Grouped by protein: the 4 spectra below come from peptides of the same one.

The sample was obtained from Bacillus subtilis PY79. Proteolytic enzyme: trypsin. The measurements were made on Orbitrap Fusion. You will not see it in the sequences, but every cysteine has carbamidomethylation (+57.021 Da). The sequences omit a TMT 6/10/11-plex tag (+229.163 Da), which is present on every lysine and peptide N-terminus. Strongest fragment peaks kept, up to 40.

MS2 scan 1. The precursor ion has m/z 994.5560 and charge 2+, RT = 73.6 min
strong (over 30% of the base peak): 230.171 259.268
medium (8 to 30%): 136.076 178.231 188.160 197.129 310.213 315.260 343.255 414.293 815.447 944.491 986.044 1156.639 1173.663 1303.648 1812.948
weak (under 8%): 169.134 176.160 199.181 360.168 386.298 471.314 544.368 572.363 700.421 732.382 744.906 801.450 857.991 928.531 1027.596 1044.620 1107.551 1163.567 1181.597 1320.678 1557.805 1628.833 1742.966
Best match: LAGTQDEYGRPVLLLN
Conf.: near certain, 99%
Could also be: none
What each peak is: y9 1044.620 | y10 1173.663 | b1 343.255 | b2 414.293 | b3 471.314 | b4 572.363 | b5 700.421 | b6 815.447 | b7 944.491 | b8 1107.551 | b10 1320.678 | b14 1742.966 | b15++ 928.531 | y9-NH3 1027.596 | y10-NH3 1156.639 | y14-NH3 1557.805 | y15-NH3 1628.833 | b10-NH3 1303.648 | a1 315.260 | a2 386.298 | a4 544.368 | precursor-NH3++ 986.044 | internal-PV-CO 169.134 | internal-PV 197.129 | internal-PVL 310.213 | Y immonium 136.076 | tag ion 230.171

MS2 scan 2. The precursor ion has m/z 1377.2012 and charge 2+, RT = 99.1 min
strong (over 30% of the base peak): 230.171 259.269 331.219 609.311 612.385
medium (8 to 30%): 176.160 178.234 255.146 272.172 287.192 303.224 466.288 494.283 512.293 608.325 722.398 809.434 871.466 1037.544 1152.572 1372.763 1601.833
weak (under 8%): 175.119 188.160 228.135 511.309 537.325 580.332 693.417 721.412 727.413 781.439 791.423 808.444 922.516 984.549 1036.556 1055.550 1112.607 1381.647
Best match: TYN(deam)LSLDN(deam)GGDFIQIGSDGGLLPR
Conf.: very likely, 95%
Could also be: none
What each peak is: y1 175.119 | y2 272.172 | y6 612.385 | y7 727.413 | y9 871.466 | y10 984.549 | y11 1112.607 | y13 1372.763 | y16 1601.833 | b1 331.219 | b2 494.283 | b3 609.311 | b4 722.398 | b5 809.434 | b6 922.516 | b7 1037.544 | b8 1152.572 | b11 1381.647 | y2-NH3 255.146 | b5-H2O 791.423 | a1 303.224 | a2 466.288 | internal-GGL 228.135 | tag ion 230.171

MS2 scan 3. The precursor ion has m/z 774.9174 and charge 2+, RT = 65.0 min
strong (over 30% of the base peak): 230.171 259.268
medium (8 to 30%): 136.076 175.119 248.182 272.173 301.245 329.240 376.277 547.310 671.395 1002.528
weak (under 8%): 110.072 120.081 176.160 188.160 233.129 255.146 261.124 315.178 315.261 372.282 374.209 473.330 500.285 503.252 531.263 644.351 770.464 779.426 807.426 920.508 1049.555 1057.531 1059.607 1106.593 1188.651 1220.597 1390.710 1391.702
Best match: VW(diox)PYLEVEPR
Conf.: very likely, 90%
Could also be: none
What each peak is: y1 175.119 | y2 272.173 | y4 500.285 | y8 1002.528 | y9 1220.597 | b1 329.240 | b2 547.310 | b4 807.426 | b5 920.508 | b6 1049.555 | y2-NH3 255.146 | a1 301.245 | a4 779.426 | internal-PYL 374.209 | internal-PYLE 503.252 | Y immonium 136.076 | tag ion 230.171

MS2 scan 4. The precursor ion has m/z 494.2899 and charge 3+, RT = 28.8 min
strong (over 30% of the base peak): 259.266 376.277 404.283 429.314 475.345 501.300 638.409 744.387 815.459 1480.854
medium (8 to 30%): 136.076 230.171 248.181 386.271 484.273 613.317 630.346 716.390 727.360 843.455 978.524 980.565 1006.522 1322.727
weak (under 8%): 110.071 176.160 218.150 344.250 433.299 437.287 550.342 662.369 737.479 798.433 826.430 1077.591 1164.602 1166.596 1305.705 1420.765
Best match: RN(deam)ENVYVK
Conf.: near certain, 99%
Could also be: none
What each peak is: y1 376.277 | y2 475.345 | y3 638.409 | y4 737.479 | y6 980.565 | b1 386.271 | b2 501.300 | b3 630.346 | b4 744.387 | b5 843.455 | b6 1006.522 | y7-H2O 1077.591 | b2-NH3 484.273 | b3-NH3 613.317 | b4-NH3 727.360 | b5-NH3 826.430 | a4 716.390 | a5 815.459 | a6 978.524 | precursor 1480.854 | Y immonium 136.076 | tag ion 230.171

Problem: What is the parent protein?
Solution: Laccase (cotA, P07788).

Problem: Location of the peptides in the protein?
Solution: RNENVYVK (64-71), VWPYLEVEPR (239-248), TYNLSLDNGGDFIQIGSDGGLLPR (262-285), LAGTQDEYGRPVLLLN (374-389).

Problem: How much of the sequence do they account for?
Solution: The protein has 513 residues and they cover 58 of them (11%).